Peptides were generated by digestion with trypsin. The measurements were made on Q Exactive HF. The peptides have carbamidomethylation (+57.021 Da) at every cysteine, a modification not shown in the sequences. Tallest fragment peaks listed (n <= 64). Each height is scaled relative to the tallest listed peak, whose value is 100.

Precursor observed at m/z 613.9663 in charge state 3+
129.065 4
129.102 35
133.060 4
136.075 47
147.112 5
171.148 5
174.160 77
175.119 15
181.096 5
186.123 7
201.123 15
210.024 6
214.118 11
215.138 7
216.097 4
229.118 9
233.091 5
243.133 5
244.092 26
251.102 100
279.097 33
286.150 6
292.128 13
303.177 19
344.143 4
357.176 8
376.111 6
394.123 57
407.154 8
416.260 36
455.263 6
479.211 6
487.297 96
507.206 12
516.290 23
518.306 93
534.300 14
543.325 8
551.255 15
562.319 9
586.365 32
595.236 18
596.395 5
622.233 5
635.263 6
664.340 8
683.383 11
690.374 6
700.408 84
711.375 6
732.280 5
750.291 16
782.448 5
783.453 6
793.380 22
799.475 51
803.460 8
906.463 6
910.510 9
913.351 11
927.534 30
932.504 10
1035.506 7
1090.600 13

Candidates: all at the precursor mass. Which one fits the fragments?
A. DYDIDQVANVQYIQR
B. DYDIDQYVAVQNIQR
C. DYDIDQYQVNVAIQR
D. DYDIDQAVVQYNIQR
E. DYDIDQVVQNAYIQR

Result: C, DYDIDQYQVNVAIQR.

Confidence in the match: very high
What each peak is: 175.119 y1+, 303.177 y2+, 416.260 y3+, 487.297 y4+, 586.365 y5+, 700.408 y6+, 799.475 y7+, 927.534 y8+, 1090.600 y9+, 279.097 b2+, 394.123 b3+, 507.206 b4+, 622.233 b5+, 750.291 b6+, 913.351 b7+, 286.150 y2-NH3+, 683.383 y6-NH3+, 782.448 y7-NH3+, 910.510 y8-NH3+, 376.111 b3-H2O+, 732.280 b6-H2O+, 251.102 a2+, 479.211 a4+, 186.123 internal-VN-CO, 201.123 internal-DI-CO, 214.118 internal-VN, 216.097 internal-DQ-CO, 229.118 internal-DI, 244.092 internal-DQ, 292.128 internal-QY, 344.143 internal-DID, 357.176 internal-IDQ, 407.154 internal-DQY, 136.075 imm Y